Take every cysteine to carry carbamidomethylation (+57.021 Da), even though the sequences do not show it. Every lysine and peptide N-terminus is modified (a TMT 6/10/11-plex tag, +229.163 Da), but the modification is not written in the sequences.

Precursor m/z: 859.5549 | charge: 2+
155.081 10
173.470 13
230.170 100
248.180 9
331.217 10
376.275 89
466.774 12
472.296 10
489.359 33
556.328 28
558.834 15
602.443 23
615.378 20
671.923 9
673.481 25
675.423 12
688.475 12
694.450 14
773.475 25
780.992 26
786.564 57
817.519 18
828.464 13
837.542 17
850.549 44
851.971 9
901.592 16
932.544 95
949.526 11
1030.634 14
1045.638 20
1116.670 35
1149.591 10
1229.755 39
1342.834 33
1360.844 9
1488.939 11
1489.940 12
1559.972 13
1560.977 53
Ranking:
1) TKEDIALLK	99%
Modified residues: only the fixed ones; Molecular formula: C70[13C]12H143N14[15N]3O21; Monoisotopic mass: 1717.0958 Da; Matched intensity: 71%; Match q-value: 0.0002; Protein: beta-glucosidase (CTHT_0070390, G0SHK8); Protein positions: 58-66; Protein's organism: Chaetomium thermophilum
Peak labels: 376.275 (y1+), 489.359 (y2+), 602.443 (y3+), 673.481 (y4+), 786.564 (y5+), 901.592 (y6+), 1030.634 (y7+), 694.450 (y8++), 331.217 (b1+), 688.475 (b2+), 817.519 (b3+), 932.544 (b4+), 466.774 (b4++), 1045.638 (b5+), 1116.670 (b6+), 558.834 (b6++), 1229.755 (b7+), 615.378 (b7++), 1342.834 (b8+), 671.923 (b8++), 850.549 (precursor-H2O++), 230.170 (whole tag)

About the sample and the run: Source species: Thermochaetoides thermophila. Sample conditions: strain: CGMCC 3.17990; material: mycelium; medium: CCM medium; time: 3 days growth; temperature: 30, 50 and 55 °C mixed in one TMT set; fraction: 10. Peptides were generated by digestion with trypsin. Fragmentation was carried out by HCD, with Q Exactive Plus as the instrument.